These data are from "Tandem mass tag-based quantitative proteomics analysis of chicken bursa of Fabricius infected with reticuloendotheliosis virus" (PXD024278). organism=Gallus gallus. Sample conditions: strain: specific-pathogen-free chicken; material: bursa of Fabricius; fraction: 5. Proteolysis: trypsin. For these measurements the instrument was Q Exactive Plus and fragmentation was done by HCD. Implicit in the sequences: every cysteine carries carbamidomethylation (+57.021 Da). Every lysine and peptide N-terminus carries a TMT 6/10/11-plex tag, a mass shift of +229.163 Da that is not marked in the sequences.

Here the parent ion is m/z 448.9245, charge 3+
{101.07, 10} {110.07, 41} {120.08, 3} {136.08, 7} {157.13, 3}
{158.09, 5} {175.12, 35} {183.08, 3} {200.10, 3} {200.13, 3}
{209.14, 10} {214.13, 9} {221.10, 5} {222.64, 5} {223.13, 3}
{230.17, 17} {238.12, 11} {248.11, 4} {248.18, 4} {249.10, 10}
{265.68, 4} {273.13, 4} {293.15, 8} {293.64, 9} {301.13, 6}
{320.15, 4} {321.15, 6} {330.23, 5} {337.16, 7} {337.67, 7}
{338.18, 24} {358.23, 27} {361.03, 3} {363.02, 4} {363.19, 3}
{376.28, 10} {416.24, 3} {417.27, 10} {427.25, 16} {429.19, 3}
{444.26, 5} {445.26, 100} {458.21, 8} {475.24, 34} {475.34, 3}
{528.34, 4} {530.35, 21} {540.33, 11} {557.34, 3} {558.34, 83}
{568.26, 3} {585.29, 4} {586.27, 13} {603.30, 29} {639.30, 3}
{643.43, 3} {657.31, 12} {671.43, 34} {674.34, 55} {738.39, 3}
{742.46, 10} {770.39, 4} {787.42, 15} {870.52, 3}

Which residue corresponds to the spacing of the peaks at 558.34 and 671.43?
Taking the difference yields 113.09, in agreement with leucine or isoleucine (L/I), residue mass 113.08.

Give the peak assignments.
y1 (175.12), y2 (338.18), y3 (475.24), y3^2 (238.12), y4 (603.30), y5 (674.34), y5^2 (337.67), y6 (787.42), b1 (358.23), b2 (445.26), b3 (558.34), b4 (671.43), b5 (742.46), b6 (870.52), y1-NH3 (158.09), y2-NH3 (321.15), y3-NH3 (458.21), y4-H2O (585.29), y4-NH3 (586.27), y4-NH3^2 (293.64), y5-NH3 (657.31), y6-NH3 (770.39), b2-H2O (427.25), b3-H2O (540.33), a1 (330.23), a2 (417.27), a3 (530.35), a4 (643.43), int(AQ) (200.10), int(HY-CO) (273.13), int(HY) (301.13), int(AQH) (337.16), int(QHY) (429.19), immonium Q (101.07), immonium H (110.07), immonium Y (136.08), cleaved tag (230.17)

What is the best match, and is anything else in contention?
  QSLLAQHYR 0.99